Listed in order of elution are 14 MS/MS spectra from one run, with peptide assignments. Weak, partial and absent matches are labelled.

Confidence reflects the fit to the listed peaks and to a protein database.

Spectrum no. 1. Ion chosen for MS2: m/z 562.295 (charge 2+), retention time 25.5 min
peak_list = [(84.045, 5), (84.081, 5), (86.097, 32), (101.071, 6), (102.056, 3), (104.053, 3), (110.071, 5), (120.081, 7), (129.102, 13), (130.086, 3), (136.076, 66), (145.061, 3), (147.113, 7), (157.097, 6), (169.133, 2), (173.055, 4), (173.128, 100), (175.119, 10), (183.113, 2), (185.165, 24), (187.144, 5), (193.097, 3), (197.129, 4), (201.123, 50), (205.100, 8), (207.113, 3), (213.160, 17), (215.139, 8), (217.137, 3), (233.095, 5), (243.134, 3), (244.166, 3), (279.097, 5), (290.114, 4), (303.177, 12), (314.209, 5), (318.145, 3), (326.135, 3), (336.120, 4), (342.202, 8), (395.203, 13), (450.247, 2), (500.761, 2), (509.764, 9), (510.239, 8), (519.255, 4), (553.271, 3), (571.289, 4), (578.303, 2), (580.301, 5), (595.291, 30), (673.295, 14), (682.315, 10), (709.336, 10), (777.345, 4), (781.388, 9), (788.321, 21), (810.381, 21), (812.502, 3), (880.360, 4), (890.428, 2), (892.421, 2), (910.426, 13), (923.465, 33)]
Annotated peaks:
- 175.119: y1 +R
- 303.177: y2 +Q
- 519.255: y4 +TD
- 682.315: y5 +Y
- 781.388: y6 +V
- 910.426: y7 +E
- 213.160: b2 +VL
- 342.202: b3 +E
- 892.421: y7-H2O
- 185.165: a2
- 314.209: a3
- 84.045: immonium E-H2O
- 86.097: immonium L/I
- 101.071: immonium Q
- 102.056: immonium E
- 136.076: immonium Y
Leading candidate: VLEVYTDQR picked at isotope +1
Probability: 99%
Lower-ranked matches: none
From protein: Aldose 1-epimerase (PSYICH_LOCUS2134, A0A9P0CKM4) | Precursor neutral mass: 1122.575 Da (M+1 peak)

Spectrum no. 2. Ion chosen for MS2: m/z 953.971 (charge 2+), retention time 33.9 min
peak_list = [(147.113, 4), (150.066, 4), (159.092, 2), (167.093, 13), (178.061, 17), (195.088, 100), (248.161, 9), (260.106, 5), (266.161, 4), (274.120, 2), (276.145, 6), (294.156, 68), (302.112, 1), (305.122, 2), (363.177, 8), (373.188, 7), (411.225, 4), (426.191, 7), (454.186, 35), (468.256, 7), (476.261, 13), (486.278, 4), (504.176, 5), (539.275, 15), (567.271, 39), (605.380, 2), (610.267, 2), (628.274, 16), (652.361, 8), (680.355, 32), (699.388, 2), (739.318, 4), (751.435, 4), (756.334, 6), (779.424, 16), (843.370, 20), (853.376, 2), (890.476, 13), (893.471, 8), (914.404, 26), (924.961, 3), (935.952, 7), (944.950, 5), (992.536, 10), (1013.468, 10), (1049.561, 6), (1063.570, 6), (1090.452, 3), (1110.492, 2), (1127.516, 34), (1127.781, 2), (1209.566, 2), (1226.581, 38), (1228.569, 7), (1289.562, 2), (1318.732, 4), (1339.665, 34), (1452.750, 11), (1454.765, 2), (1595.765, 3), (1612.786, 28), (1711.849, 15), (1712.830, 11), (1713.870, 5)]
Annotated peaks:
- 147.113: y1 +K
- 248.161: y2 +T
- 411.225: y3 +Y
- 628.274: y5 +C[Carbamidomethyl]G
- 756.334: y6 +Q
- 843.370: y7 +S
- 914.404: y8 +A
- 1013.468: y9 +V
- 1127.516: y10 +N
- 1226.581: y11 +V
- 1339.665: y12 +I
- 1452.750: y13 +I
- 1612.786: y14 +C[Carbamidomethyl]
- 1711.849: y15 +V
- 924.961: y16²⁺ +H
- 195.088: b2 +GH
- 294.156: b3 +V
- 454.186: b4 +C[Carbamidomethyl]
- 567.271: b5 +I
- 680.355: b6 +I
- 779.424: b7 +V
- 893.471: b8 +N
- 992.536: b9 +V
- 1063.570: b10 +A
- 610.267: y5-H2O
- 1110.492: y10-NH3
- 1209.566: y11-NH3
- 1595.765: y14-NH3
- 276.145: b3-H2O
- 167.093: a2
- 266.161: a3
- 426.191: a4
- 539.275: a5
- 652.361: a6
- 944.950: precursor-NH3²⁺
- 260.106: int VC[Carbamidomethyl]
- 274.120: int C[Carbamidomethyl]I
- 373.188: int VC[Carbamidomethyl]I
- 486.278: int VC[Carbamidomethyl]II
Leading candidate: GHVC[Carbamidomethyl]IIVNVASQC[Carbamidomethyl]GYTK picked at isotope +1
Probability: 99%
Lower-ranked matches: none
Precursor neutral mass: 1905.927 Da (M+1 peak)

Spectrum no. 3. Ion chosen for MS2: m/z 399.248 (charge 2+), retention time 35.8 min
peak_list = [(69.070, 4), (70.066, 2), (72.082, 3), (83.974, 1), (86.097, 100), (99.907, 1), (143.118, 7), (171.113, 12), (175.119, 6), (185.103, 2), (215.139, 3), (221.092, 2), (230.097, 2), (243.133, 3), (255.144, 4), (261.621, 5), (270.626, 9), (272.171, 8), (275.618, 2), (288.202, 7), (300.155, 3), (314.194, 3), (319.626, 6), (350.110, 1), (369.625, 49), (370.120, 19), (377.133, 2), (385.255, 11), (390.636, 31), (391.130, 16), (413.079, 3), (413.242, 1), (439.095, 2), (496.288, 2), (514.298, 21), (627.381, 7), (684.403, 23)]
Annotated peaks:
- 175.119: y1 +R
- 272.171: y2 +P
- 385.255: y3 +I
- 514.298: y4 +E
- 627.381: y5 +I
- 314.194: y5²⁺
- 684.403: y6 +G
- 171.113: b2 +IG
- 413.242: b4 +IE
- 255.144: y2-NH3
- 496.288: y4-H2O
- 143.118: a2
- 215.139: int IE-CO
- 243.133: int IE
- 300.155: int GIE
- 70.066: immonium P
- 86.097: immonium L/I
Leading candidate: IGIEIPR
Probability: 99%
Lower-ranked matches: none
From protein: NADH-ubiquinone oxidoreductase 75 kDa subunit, mitochondrial (PSYICH_LOCUS8781, A0A9P0D0V9) | Precursor neutral mass: 796.481 Da | Peptide ends: one end was not made by the enzyme

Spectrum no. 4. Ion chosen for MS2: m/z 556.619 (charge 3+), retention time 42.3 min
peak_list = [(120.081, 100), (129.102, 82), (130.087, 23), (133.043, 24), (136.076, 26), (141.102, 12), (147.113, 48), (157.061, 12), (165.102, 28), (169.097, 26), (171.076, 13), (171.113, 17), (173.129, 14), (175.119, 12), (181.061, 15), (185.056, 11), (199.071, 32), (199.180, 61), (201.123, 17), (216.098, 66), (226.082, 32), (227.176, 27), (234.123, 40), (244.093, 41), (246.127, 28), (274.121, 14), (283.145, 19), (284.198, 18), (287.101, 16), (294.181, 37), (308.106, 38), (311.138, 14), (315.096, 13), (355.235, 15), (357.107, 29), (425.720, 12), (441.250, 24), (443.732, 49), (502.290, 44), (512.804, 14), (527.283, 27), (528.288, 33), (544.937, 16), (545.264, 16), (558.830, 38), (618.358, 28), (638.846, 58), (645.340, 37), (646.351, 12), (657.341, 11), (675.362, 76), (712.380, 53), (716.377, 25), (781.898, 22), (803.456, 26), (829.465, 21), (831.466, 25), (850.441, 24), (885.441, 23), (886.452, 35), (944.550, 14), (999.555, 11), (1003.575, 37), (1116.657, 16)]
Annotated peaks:
- 147.113: y1 +K
- 294.181: y2 +F
- 441.250: y3 +F
- 675.362: y5 +PH
- 803.456: y6 +K
- 1003.575: y8 +SI
- 502.290: y8²⁺
- 1116.657: y9 +L
- 558.830: y9²⁺
- 638.846: y10²⁺ +C[Carbamidomethyl]
- 712.380: y11²⁺ +F
- 244.093: b2 +NE
- 129.102: y1-H2O
- 130.087: y1-NH3
- 226.082: b2-H2O
- 216.098: a2
- 120.081: immonium F
- 133.043: immonium C(cam)
Leading candidate: NEFC[Carbamidomethyl]LSIKPHFFK picked at isotope +1
Probability: 99%
Lower-ranked matches: none
From protein: C-type lectin domain-containing protein (PSYICH_LOCUS153, A0A9P0G791) | Precursor neutral mass: 1666.835 Da (M+1 peak)

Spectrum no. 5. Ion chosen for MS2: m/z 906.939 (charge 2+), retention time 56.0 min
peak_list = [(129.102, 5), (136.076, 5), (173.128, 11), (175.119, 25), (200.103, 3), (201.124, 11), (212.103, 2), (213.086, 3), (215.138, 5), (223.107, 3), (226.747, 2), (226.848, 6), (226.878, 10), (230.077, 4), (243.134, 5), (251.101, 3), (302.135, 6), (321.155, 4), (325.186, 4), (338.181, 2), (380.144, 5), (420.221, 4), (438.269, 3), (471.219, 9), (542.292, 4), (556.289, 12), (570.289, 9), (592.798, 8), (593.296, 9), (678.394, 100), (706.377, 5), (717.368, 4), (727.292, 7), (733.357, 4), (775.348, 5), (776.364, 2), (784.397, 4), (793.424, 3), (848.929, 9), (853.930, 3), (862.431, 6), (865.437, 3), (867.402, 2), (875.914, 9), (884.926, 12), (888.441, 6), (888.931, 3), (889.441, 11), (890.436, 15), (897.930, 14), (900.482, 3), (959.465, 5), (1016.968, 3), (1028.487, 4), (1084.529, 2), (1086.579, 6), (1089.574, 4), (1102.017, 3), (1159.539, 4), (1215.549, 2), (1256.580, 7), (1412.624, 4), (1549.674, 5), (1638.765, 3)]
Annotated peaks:
- 175.119: y1 +R
- 556.289: y4 +YFA
- 1028.487: y8
- 592.798: y9²⁺ +R
- 848.929: y14²⁺
- 230.077: b2 +DN
- 784.397: b7
- 775.348: b13-NH3²⁺
- 897.930: precursor-NH3²⁺
- 136.076: immonium Y
- 593.296: y9²⁺ 13C
Leading candidate: DNLGLDRPPYDYFAR picked at isotope +1
Probability: 85%
Lower-ranked matches: other, 15%
From protein: NADH dehydrogenase [ubiquinone] 1 alpha subcomplex subunit 8 (PSYICH_LOCUS3389, A0A9P0CPE0) | Precursor neutral mass: 1811.863 Da (M+1 peak)

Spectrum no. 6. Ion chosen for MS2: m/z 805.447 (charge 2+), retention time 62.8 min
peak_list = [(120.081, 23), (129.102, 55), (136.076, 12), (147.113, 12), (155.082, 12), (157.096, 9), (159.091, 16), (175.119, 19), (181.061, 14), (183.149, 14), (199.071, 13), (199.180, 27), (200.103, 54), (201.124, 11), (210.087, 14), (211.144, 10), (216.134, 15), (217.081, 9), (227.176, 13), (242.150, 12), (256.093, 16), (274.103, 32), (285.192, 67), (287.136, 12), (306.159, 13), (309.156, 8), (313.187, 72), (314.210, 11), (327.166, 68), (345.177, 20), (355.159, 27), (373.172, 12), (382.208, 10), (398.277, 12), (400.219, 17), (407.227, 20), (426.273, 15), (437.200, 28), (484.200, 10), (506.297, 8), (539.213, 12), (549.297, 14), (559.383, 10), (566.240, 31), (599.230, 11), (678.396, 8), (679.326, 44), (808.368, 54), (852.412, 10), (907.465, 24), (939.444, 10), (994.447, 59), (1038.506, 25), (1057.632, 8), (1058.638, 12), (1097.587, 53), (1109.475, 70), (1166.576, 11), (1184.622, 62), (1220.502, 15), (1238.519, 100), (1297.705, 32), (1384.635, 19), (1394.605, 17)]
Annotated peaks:
- 147.113: y1 +K
- 559.383: y5
- 1097.587: y9
- 549.297: y9²⁺
- 1184.622: y10 +S
- 1297.705: y11 +I
- 200.103: b3 +AGA
- 313.187: b4 +I
- 426.273: b5 +I
- 129.102: y1-H2O
- 285.192: a4
- 398.277: a5
- 242.150: int GAI
- 539.213: int PYYD
- 136.076: immonium Y
Leading candidate: AGAIISPYYDSLLVK
Probability: 90%
Lower-ranked matches: none
From protein: Pyruvate carboxylase (PSYICH_LOCUS11609, A0A9P0CYZ9) | Precursor neutral mass: 1608.879 Da | Peptide ends: one end was not made by the enzyme

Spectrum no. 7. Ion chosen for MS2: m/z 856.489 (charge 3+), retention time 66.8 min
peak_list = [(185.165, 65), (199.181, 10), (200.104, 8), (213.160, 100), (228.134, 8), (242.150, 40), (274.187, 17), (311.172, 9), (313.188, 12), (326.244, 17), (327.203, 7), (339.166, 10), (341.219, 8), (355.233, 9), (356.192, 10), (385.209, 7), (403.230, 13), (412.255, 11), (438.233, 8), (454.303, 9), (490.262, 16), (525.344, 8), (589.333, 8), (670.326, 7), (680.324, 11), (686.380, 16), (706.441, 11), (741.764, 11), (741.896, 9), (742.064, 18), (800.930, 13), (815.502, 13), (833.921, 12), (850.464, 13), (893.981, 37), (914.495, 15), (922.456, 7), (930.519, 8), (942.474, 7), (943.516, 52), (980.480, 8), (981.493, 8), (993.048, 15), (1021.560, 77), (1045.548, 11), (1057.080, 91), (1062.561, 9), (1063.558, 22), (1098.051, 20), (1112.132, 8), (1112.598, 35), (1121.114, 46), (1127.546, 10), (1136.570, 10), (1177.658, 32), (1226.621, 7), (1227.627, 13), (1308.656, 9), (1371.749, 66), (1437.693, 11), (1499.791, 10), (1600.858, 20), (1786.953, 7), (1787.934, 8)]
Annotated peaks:
- 403.230: y3 +LDR
- 490.262: y4 +S
- 589.333: y5 +V
- 815.502: y7 +LL
- 930.519: y8 +D
- 1045.548: y9 +D
- 1371.749: y12 +PTK
- 686.380: y12²⁺
- 1600.858: y14 +TQ
- 800.930: y14²⁺
- 850.464: y15²⁺ +V
- 1786.953: y16 +S
- 893.981: y16²⁺
- 943.516: y17²⁺ +V
- 993.048: y18²⁺ +V
- 1021.560: y19²⁺ +G
- 1057.080: y20²⁺ +A
- 1121.114: y21²⁺ +Q
- 1177.658: y22²⁺ +I
- 213.160: b2 +VL
- 326.244: b3 +I
- 454.303: b4 +Q
- 525.344: b5 +A
- 741.896: y13-NH3²⁺
- 1112.598: y21-NH3²⁺
- 185.165: a2
- 200.104: int QA
- 228.134: int AGV
- 242.150: int IQ
- 313.188: int IQA
- 327.203: int PTK
- 355.233: int LIQ
- 356.192: int QAGV
Leading candidate: VLIQAGVVSVTQPTKDDLLVSLDR picked at isotope +1
Probability: 99%
Lower-ranked matches: none
From protein: Dipeptidyl peptidase 3 (PSYICH_LOCUS7963, A0A9P0CVY9) | Precursor neutral mass: 2566.445 Da (M+1 peak)

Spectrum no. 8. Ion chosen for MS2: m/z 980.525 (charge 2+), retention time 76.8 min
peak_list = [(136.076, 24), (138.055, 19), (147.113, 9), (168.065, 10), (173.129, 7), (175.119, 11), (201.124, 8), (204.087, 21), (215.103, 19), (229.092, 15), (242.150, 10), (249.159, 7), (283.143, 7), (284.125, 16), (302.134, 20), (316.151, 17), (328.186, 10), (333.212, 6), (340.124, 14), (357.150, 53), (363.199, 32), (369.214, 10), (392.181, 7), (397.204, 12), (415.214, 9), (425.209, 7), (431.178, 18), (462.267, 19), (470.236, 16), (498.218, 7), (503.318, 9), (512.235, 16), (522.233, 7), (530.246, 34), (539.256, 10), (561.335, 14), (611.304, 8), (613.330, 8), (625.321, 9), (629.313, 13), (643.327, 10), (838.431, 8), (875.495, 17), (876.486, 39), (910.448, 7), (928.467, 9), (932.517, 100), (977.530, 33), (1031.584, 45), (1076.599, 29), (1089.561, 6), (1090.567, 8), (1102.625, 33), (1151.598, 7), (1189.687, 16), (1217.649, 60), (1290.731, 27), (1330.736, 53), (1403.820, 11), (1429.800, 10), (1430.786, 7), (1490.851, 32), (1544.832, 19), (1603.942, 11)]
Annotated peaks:
- 175.119: y1 +R
- 363.199: y3 +ST
- 462.267: y4 +V
- 561.335: y5 +V
- 875.495: y8 +SNI
- 932.517: y9 +G
- 1031.584: y10 +V
- 1102.625: y11 +A
- 1217.649: y12 +D
- 1330.736: y13 +L
- 1429.800: y14 +V
- 1544.832: y15 +D
- 215.103: b2 +VD
- 302.134: b3 +S
- 415.214: b4 +I
- 530.246: b5 +D
- 629.313: b6 +V
- 928.467: b9 +LDA
- 284.125: b3-H2O
- 397.204: b4-H2O
- 512.235: b5-H2O
- 611.304: b6-H2O
- 910.448: b9-H2O
- 173.129: int SI-CO
- 201.124: int SI
- 316.151: int DSI
- 328.186: int IDV
- 431.178: int DSID
Leading candidate: VDSIDVLDAVGSNIVVSTR picked at isotope +1
Probability: 99%
Lower-ranked matches: none
From protein: NADH-ubiquinone oxidoreductase 75 kDa subunit, mitochondrial (PSYICH_LOCUS8781, A0A9P0D0V9) | Precursor neutral mass: 1959.035 Da (M+1 peak)

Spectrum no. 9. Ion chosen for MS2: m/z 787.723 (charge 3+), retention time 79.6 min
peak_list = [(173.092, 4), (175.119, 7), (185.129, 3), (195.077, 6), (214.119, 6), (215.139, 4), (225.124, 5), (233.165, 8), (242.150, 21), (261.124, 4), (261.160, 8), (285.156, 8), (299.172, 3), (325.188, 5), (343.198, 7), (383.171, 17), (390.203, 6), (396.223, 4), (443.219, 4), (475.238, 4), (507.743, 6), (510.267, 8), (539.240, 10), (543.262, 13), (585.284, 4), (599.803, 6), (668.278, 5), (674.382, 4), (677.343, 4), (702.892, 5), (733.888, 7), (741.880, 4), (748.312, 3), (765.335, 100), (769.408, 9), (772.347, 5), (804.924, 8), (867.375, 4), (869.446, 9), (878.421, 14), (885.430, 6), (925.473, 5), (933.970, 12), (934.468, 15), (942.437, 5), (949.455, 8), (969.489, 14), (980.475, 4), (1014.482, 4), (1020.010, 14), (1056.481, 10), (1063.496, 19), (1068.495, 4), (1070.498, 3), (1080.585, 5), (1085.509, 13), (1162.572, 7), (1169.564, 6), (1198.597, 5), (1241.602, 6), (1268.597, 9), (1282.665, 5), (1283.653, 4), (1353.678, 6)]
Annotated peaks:
- 175.119: y1 +R
- 539.240: y4 +GC[Carbamidomethyl]F
- 668.278: y5 +E
- 765.335: y6 +P
- 383.171: y6²⁺
- 878.421: y7 +L
- 949.455: y8 +A
- 475.238: y8²⁺
- 1063.496: y9 +N
- 1162.572: y10 +V
- 242.150: b2 +LQ
- 772.347: b7
- 885.430: b8 +I
- 1014.482: b9 +E
- 1085.509: b10 +A
- 1198.597: b11 +I
- 748.312: y6-NH3
- 225.124: b2-NH3
- 1068.495: b10-NH3
- 185.129: int AI
- 214.119: int VN
- 285.156: int VNA
- 299.172: int NAL
- 396.223: int NALP
Leading candidate: LQSDVDNIEAIVNALPEGC[Carbamidomethyl]FR picked at isotope +1
Probability: 99%
Lower-ranked matches: none
From protein: Laminin subunit gamma-1 (PSYICH_LOCUS1094, A0A9P0G280) | Precursor neutral mass: 2360.147 Da (M+1 peak)

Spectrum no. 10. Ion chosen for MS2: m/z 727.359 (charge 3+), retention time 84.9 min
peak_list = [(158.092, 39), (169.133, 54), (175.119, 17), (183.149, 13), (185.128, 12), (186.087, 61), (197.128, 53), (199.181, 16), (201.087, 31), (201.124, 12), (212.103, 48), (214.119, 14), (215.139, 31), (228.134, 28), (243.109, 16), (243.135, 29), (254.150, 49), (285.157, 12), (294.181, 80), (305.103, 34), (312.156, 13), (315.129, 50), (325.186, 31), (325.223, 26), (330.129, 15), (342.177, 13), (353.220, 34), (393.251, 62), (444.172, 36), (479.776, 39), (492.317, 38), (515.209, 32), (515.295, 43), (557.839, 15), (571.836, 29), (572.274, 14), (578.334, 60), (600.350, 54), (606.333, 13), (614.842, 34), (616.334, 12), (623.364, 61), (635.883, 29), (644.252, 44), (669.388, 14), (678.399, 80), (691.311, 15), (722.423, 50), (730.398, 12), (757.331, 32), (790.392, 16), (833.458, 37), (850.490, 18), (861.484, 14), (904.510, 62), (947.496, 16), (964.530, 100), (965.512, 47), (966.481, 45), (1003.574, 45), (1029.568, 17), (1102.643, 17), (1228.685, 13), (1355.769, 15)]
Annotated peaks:
- 294.181: y2 +FK
- 393.251: y3 +V
- 197.128: y3²⁺
- 492.317: y4 +V
- 623.364: y5 +M
- 722.423: y6 +V
- 850.490: y7 +Q
- 964.530: y8 +N
- 186.087: b2 +NA
- 315.129: b3 +E
- 444.172: b4 +E
- 515.209: b5 +A
- 644.252: b6 +E
- 757.331: b7 +L
- 606.333: y5-NH3
- 833.458: y7-NH3
- 947.496: y8-NH3
- 158.092: a2
- 330.129: int AEE
- 342.177: int NQV
Leading candidate: NAEEAELEDTLNQVMVVFK picked at isotope +1
Probability: 99%
Lower-ranked matches: none
From protein: Cullin-1 (PSYICH_LOCUS3096, A0A9P0CQF1) | Precursor neutral mass: 2179.055 Da (M+1 peak)

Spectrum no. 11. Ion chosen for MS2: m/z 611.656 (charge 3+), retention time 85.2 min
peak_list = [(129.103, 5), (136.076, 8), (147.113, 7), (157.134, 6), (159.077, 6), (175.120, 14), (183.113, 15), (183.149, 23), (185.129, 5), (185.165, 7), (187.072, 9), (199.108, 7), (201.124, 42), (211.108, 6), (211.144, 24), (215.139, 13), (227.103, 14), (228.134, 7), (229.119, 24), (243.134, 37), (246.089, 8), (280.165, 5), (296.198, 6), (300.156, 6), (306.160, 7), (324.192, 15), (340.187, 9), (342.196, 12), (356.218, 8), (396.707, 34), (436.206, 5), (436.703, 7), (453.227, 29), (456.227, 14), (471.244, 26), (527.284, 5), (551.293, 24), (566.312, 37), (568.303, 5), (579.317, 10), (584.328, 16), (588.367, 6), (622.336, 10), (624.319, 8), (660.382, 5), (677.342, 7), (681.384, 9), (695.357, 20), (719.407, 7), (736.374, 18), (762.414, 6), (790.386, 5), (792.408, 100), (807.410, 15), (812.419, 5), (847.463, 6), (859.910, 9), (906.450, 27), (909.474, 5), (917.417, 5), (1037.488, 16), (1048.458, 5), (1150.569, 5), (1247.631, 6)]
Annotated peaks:
- 175.120: y1 +R
- 306.160: y2 +M
- 453.227: y3 +F
- 566.312: y4 +L
- 695.357: y5 +E
- 792.408: y6 +P
- 396.707: y6²⁺
- 906.450: y7 +N
- 1037.488: y8 +M
- 1150.569: y9 +L
- 1247.631: y10 +P
- 624.319: y10²⁺
- 229.119: b2 +EV
- 471.244: b4 +IE
- 584.328: b5 +L
- 681.384: b6 +P
- 436.206: y3-NH3
- 677.342: y5-H2O
- 736.374: y12-H2O²⁺
- 211.108: b2-H2O
- 324.192: b3-H2O
- 201.124: a2
- 183.149: int LP-CO
- 199.108: int PE-CO
- 211.144: int LP
- 215.139: int IE-CO
- 227.103: int PE
- 243.134: int IE
- 246.089: int MN
- 340.187: int ELP
- 356.218: int IEL
- 456.227: int PLMN
Leading candidate: EVIELPLMNPELFMR picked at isotope +2
Probability: 99%
Lower-ranked matches: none
From protein: AAA+ ATPase domain-containing protein (PSYICH_LOCUS13174, A0A9P0GLE8) | Precursor neutral mass: 1831.946 Da (M+2 peak)

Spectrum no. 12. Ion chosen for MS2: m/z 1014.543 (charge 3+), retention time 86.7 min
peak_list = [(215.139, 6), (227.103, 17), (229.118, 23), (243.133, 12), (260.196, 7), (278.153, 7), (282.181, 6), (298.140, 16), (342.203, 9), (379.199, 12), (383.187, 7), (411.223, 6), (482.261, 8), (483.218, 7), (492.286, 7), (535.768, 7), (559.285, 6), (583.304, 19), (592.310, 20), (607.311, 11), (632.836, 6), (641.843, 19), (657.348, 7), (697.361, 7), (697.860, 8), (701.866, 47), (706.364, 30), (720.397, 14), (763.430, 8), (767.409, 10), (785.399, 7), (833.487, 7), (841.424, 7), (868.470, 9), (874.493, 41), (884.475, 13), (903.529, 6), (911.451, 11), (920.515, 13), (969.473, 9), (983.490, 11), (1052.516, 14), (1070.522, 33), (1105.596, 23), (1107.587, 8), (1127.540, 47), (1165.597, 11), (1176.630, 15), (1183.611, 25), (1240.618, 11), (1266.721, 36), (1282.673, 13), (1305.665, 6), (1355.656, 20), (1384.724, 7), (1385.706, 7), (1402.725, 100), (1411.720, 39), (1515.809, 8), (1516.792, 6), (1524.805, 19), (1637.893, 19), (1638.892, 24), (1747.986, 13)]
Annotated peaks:
- 278.153: y2 +MK
- 379.199: y3 +T
- 492.286: y4 +L
- 607.311: y5 +D
- 720.397: y6 +L
- 833.487: y7 +I
- 920.515: y8 +S
- 1105.596: y10 +GQ
- 1176.630: y11 +A
- 1305.665: y12 +E
- 1402.725: y13 +P
- 701.866: y13²⁺
- 1515.809: y14 +L
- 229.118: b2 +EV
- 841.424: b7
- 969.473: b9 +GA
- 1070.522: b10 +T
- 535.768: b10²⁺
- 1183.611: b11 +I
- 592.310: b11²⁺
- 1282.673: b12 +V
- 641.843: b12²⁺
- 1411.720: b13 +E
- 706.364: b13²⁺
- 1524.805: b14 +I
- 1637.893: b15 +L
- 1384.724: y13-H2O
- 1385.706: y13-NH3
- 298.140: b3-H2O
- 1052.516: b10-H2O
- 1165.597: b11-H2O
- 583.304: b11-H2O²⁺
- 632.836: b12-H2O²⁺
- 697.361: b13-H2O²⁺
- 215.139: int TI
- 227.103: int PE
- 243.133: int EI
- 342.203: int IVE
- 411.223: int LPEA
- 483.218: int PEAGQ
- 697.860: b13-H2O²⁺ 13C
- 1638.892: b15 13C
Leading candidate: EVSQLFHGATIVEILPEAGQSILDLTMK picked at isotope +2
Probability: 95%
Lower-ranked matches: none
From protein: Tyrosine--tRNA ligase (PSYICH_LOCUS1925, A0A9P0G705) | Precursor neutral mass: 3040.607 Da (M+2 peak)

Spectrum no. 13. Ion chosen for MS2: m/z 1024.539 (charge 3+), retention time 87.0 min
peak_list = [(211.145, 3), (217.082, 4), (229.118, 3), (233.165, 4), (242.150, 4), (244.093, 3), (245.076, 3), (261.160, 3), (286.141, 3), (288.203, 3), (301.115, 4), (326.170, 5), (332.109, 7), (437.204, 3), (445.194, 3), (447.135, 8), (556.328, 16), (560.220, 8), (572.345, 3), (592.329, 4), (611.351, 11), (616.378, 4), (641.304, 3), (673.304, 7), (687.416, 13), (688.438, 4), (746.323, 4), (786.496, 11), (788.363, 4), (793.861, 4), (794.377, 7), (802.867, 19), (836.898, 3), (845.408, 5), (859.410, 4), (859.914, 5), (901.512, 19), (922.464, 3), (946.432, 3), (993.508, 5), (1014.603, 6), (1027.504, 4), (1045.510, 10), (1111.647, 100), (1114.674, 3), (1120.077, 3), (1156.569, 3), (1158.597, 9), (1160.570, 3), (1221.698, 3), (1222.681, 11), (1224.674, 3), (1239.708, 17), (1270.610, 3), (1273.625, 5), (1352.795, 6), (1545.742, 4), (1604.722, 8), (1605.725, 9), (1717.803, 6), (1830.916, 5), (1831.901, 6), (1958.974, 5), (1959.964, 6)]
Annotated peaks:
- 288.203: y2 +LR
- 616.378: y5 +NTL
- 687.416: y6 +A
- 786.496: y7 +V
- 901.512: y8 +D
- 1014.603: y9 +I
- 1111.647: y10 +P
- 556.328: y10²⁺
- 1239.708: y11 +Q
- 1352.795: y12 +L
- 261.160: b2 +IF
- 641.304: b5 +DQH
- 788.363: b6 +F
- 845.408: b7 +G
- 946.432: b8 +T
- 1045.510: b9 +V
- 1158.597: b10 +L
- 1273.625: b11 +D
- 1604.722: b14 +TDD
- 802.867: b14²⁺
- 1717.803: b15 +L
- 859.410: b15²⁺
- 1830.916: b16 +L
- 1958.974: b17 +Q
- 1221.698: y11-H2O
- 1222.681: y11-NH3
- 611.351: y11-H2O²⁺
- 1027.504: b9-H2O
- 793.861: b14-H2O²⁺
- 233.165: a2
- 211.145: int PI
- 217.082: int DT
- 229.118: int LD
- 242.150: int LQ
- 244.093: int DQ
- 286.141: int DVA
- 326.170: int PID
- 332.109: int DTD
- 445.194: int LDTD
- 447.135: int DTDD
- 859.914: b15²⁺ 13C
- 1605.725: b14 13C
- 1959.964: b17 13C
Leading candidate: IFDQHFGTVLDTDDLLQPIDVANTLLR picked at isotope +2
Probability: 99%
Lower-ranked matches: none
From protein: SHSP domain-containing protein (PSYICH_LOCUS5175, A0A9P0CPC5) | Precursor neutral mass: 3070.595 Da (M+2 peak)

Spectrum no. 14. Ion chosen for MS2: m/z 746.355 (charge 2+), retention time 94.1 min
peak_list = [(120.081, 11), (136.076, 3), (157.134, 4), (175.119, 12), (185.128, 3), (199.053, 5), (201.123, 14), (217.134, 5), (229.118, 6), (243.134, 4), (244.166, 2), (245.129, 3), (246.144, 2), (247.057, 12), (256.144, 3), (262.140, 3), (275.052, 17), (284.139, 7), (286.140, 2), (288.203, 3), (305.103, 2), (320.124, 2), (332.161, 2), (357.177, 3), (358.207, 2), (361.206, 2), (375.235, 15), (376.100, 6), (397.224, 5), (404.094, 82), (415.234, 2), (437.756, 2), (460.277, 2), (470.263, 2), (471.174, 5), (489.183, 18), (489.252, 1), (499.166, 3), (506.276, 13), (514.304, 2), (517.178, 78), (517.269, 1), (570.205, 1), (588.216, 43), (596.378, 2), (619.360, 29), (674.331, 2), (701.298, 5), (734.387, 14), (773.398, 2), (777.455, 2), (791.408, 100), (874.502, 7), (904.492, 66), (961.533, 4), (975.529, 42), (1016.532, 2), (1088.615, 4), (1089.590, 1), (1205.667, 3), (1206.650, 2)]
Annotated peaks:
- 175.119: y1 +R
- 288.203: y2 +I
- 375.235: y3 +S
- 506.276: y4 +M
- 619.360: y5 +I
- 734.387: y6 +D
- 791.408: y7 +G
- 904.492: y8 +L
- 975.529: y9 +A
- 1088.615: y10 +L
- 275.052: b2 +C[Pyro-carbamidomethyl]M
- 404.094: b3 +E
- 517.178: b4 +L
- 588.216: b5 +A
- 701.298: b6 +L
- 358.207: y3-NH3
- 489.252: y4-NH3
- 773.398: y7-H2O
- 499.166: b4-H2O
- 570.205: b5-H2O
- 247.057: a2
- 376.100: a3
- 489.183: a4
- 157.134: int LA-CO
- 185.128: int LA
- 201.123: int SI
- 229.118: int DI
- 243.134: int EL
- 286.140: int LGD
- 357.177: int ALGD
Leading candidate: C[Pyro-carbamidomethyl]MELALGDIMSIR
Probability: 75%
Lower-ranked matches: other, 25%
Precursor neutral mass: 1490.695 Da

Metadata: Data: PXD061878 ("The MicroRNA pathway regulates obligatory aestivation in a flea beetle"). Sample organism: Psylliodes chrysocephalus. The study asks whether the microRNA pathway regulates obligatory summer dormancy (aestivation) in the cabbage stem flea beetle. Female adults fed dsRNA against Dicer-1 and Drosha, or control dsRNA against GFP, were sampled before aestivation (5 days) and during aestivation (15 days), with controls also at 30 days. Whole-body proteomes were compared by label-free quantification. Proteolysis was carried out with trypsin. Instrument: Q Exactive, HCD.